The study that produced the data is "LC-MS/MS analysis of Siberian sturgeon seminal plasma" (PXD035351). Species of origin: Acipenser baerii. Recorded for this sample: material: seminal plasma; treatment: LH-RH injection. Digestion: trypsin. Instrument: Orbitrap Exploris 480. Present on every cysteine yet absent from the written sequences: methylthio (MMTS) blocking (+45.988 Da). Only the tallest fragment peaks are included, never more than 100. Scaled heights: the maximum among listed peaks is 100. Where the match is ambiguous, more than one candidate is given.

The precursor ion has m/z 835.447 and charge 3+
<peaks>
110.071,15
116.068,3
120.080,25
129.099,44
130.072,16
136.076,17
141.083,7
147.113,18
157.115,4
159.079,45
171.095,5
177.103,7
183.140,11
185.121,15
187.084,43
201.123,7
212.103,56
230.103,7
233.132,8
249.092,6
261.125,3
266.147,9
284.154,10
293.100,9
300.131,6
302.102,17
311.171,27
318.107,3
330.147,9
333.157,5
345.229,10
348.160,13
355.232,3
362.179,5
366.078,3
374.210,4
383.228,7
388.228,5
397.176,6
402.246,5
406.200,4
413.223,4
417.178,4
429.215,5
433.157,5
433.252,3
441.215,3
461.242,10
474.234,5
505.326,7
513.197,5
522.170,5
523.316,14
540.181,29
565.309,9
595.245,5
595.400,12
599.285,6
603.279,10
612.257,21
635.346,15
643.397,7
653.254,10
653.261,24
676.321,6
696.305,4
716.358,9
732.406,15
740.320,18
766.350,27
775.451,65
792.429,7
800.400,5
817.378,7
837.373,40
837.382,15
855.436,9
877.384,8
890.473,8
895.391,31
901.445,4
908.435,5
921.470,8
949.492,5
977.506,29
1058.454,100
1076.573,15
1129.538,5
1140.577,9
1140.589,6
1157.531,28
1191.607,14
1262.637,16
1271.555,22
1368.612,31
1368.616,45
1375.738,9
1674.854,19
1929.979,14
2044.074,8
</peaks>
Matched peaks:
- 402.246: y4
- 565.309: y5
- 775.451: y7
- 388.228: y7²⁺
- 890.473: y8
- 977.506: y9
- 1076.573: y10
- 1191.607: y11
- 1262.637: y12
- 1375.738: y13
- 1674.854: y15
- 2044.074: y19
- 201.123: b2
- 348.160: b3
- 461.242: b4
- 330.147: b3-H2O
- 136.076: Y immonium
Best match: VTM(ox)IIGAKPW(ox)LADVSDPLYVAGR
Confidence: 60%
Other contenders: VTM(ox)IIGAKP(ox)WLADVSDPLYVAGR (prob. 15%)